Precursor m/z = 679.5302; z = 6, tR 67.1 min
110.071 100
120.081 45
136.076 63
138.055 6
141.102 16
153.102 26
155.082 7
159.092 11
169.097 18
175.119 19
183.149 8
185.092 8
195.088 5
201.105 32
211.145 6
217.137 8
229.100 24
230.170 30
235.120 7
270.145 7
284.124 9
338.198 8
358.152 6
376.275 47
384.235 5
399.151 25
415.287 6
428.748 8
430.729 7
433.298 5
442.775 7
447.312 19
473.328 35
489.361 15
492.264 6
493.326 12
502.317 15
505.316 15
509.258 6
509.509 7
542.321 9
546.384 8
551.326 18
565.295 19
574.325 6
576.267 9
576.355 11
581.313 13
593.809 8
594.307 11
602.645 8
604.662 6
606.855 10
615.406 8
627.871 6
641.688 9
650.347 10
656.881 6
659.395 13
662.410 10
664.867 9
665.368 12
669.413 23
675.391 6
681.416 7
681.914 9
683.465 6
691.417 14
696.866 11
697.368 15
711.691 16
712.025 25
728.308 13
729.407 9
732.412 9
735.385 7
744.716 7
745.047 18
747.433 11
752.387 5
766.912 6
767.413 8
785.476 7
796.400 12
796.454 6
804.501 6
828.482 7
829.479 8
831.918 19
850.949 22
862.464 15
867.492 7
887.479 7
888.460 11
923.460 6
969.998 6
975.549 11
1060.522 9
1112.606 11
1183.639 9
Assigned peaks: 175.119 (y1 +R), 747.433 (y7), 862.464 (y8 +D), 975.549 (y9 +L), 1112.606 (y10 +H), 1183.639 (y11 +A), 766.912 (y14^2 +TTF), 850.949 (y16^2 +PA), 415.287 (b2 +(tmt)-KG), 502.317 (b3 +S), 615.406 (b4 +I), 551.326 (b9^2), 785.476 (b6-H2O), 442.775 (b7-H2O^2), 542.321 (b9-H2O^2), 270.145 (int(PAT)), 284.124 (int(PAD)), 399.151 (int(PADD)), 110.071 (H immonium), 120.081 (F immonium), 136.076 (Y immonium), 230.170 (whole tag), 767.413 (y14^2 iso1)
Peptide call: (tmt)-KGSITSVQAIYVPADDLTDPAPATTFAHLDATTVLSR [strong]
Modified residues: a TMT 6/10/11-plex tag on the N-terminus; Precursor error: +0.2 ppm; Intensity explained: 35%; Bonds covered: 12 of 36; From protein: ATP synthase F(1) complex catalytic subunit beta, mitochondrial (Atp5f1b, P56480); Organism: Mus musculus; Neutral mass: 4071.138 Da; Order not shown by the fragments: K1-G2, T5-A9, I10-A21, P22-A23, T24-F26, A31-S36

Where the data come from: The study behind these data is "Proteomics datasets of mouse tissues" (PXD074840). Species: Mus musculus. Experimental condition: strain: C57BL/6N; sex: male and female mixed in TMT set. Digestion protease: trypsin. Acquisition details: instrument Orbitrap Exploris 240, fragmentation HCD.